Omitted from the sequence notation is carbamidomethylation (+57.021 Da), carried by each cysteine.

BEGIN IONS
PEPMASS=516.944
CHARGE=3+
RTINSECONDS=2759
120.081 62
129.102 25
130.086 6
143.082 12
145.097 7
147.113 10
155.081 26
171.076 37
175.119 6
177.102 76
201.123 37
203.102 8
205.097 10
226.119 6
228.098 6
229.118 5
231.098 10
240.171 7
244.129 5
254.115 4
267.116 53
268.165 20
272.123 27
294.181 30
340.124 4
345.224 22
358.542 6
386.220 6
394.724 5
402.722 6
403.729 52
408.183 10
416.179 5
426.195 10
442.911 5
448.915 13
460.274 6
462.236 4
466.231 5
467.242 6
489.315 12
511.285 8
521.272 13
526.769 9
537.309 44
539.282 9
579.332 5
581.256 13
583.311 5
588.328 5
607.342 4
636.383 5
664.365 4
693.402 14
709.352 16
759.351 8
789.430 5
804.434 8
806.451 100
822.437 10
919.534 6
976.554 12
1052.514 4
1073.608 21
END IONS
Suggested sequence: no peptide assigned
Neutral mass: 1547.810 Da

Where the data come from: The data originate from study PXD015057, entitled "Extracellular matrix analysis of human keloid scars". The sample material stems from Homo sapiens. Digestion enzyme: trypsin. The instrument was Q Exactive.